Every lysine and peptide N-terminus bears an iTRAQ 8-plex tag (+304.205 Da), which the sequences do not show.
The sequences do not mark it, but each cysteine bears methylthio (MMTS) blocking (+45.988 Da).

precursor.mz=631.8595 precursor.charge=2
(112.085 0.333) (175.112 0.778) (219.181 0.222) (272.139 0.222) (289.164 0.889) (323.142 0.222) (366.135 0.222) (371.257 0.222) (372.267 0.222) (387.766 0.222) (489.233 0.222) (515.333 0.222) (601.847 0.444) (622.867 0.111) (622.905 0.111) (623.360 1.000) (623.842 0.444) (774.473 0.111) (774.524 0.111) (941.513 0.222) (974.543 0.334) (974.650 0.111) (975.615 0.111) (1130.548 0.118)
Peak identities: y2 +NR = 289.164, y4 +AE = 489.233, b4 = 774.473, b6 +AE = 974.543, y2-17 = 272.139, b2-17 = 515.333, p-18(2+) = 622.867
Assignment: ARIEAENR
Est. probability: 85%
Modifications: only the fixed ones
Bond coverage: 2 of 7
From protein: Plectin (PLEC, Q15149)
Observed mass: 1261.704 Da

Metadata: Material from Homo sapiens was analysed. Sample details: strain: Calu-3; material: cells. Digestion enzyme: trypsin. The instrument in this experiment was TripleTOF 5600.